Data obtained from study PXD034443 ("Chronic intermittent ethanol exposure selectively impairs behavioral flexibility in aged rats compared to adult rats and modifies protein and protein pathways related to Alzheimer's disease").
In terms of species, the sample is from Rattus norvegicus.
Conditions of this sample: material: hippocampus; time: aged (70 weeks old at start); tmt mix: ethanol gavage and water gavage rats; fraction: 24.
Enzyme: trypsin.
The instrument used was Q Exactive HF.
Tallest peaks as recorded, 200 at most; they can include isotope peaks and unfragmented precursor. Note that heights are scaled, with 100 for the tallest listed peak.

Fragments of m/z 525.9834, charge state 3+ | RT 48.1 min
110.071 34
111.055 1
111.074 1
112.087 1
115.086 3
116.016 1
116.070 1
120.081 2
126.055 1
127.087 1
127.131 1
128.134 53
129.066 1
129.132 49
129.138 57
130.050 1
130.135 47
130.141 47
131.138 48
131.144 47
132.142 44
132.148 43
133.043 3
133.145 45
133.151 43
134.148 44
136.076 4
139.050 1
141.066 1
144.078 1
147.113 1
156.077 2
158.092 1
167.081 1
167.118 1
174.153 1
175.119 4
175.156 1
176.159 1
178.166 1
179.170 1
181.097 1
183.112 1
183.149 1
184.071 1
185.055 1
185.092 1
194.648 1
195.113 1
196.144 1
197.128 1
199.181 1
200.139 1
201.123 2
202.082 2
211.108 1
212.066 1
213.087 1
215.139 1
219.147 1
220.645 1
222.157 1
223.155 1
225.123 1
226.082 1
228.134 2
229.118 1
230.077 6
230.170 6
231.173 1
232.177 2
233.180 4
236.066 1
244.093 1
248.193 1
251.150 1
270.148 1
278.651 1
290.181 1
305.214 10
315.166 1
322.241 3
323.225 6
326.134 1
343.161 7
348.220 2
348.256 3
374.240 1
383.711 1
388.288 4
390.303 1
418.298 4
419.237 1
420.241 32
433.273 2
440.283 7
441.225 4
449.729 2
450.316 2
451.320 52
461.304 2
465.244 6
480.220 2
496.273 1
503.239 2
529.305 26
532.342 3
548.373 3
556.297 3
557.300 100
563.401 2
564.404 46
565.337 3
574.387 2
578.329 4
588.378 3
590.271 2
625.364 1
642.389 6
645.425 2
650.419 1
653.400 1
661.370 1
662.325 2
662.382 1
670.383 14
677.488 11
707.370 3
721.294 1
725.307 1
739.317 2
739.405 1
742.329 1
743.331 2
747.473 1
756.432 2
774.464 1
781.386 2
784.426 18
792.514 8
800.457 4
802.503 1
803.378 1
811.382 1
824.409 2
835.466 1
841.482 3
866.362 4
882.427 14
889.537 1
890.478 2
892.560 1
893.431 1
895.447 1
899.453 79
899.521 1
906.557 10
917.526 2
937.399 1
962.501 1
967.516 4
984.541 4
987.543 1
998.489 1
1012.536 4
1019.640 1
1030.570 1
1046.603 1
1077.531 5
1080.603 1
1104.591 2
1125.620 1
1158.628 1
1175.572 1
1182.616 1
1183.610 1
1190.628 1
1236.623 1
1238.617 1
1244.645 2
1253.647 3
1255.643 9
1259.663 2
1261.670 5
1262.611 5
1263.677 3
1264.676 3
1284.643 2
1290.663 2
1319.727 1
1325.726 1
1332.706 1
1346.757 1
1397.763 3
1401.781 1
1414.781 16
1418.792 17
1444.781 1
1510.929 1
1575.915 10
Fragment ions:
y1	451.320
y2	564.404
y3	677.488
y4	792.514
y5	906.557
y6	1019.640
b1	420.241
b2	557.300
b3	670.383
b4	784.426
b5	899.453
b6	1012.536
b7	1125.620
y5-NH3	889.537
b2-H2O++	270.148
b4-H2O++	383.711
b5-NH3	882.427
b5-H2O++	441.225
a2	529.305
a3	642.389
a4	756.432
a6	984.541
int IN-CO	200.139
int DI-CO	201.123
int ND-CO	202.082
int HI-CO	223.155
int IN	228.134
int DI	229.118
int ND	230.077
int HI	251.150
int IND	343.161
int HIND	480.220
immonium H	110.071
intact tag	305.214
reporter ion	127.131
reporter ion	128.134
reporter ion	129.132
reporter ion	129.138
reporter ion	130.135
reporter ion	130.141
reporter ion	131.138
reporter ion	131.144
reporter ion	132.142
reporter ion	132.148
reporter ion	133.145
reporter ion	133.151
reporter ion	134.148
immonium H iso1	111.074
Best candidate: [TMTpro]-DHINDIIK[TMTpro]
Confidence in the match: almost certain, 99%
Elemental formula: C58[13C]14H120N14[15N]4O20
Mass error: +0.4 ppm
Backbone bonds with an ion: 7 of 7
From protein: IQ motif containing GTPase activating protein 1 (Iqgap1, A0A8I6AJK7)
Protein's organism: Rattus norvegicus
Precursor neutral mass: 1574.928 Da